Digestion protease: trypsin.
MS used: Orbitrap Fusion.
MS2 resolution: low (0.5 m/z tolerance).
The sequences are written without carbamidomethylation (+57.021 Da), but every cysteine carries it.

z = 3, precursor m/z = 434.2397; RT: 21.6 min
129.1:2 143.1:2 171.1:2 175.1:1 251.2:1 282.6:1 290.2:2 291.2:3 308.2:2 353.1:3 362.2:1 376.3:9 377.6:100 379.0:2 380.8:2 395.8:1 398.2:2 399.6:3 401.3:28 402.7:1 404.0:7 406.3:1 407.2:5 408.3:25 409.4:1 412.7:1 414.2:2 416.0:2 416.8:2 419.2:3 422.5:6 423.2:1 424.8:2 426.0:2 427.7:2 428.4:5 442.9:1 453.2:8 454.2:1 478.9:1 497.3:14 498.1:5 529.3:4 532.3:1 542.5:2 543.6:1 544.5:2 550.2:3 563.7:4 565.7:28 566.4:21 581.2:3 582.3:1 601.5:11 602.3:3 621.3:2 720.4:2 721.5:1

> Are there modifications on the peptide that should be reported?
No modification to report.

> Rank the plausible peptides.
{"VAHLEAVKYDR": "99%"}

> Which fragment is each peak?
y3 453.2, y4 581.2, y9^2+ 565.7, y9^3+ 377.6, y10^2+ 601.5, y10^3+ 401.3, b3 308.2, b5 550.2, b6 621.3, b10^2+ 563.7, a2 143.1, y6^2+ or b10^3+ 376.3, y8^2+ or b9-18^2+ 497.3, y3 isotope 454.2, y4 isotope 582.3

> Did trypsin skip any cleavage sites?
1, on the C-terminal side of K8.

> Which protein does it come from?
Acetyl-CoA decarbonylase/synthase complex subunit gamma (acsC, A0AAC9W2C6), residues 111 to 121 (other genes whose proteins hold it: 1).

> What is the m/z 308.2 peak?
At m/z 308.2 the ion is b3, which denotes the first 3 residues (VAH), charge 1+.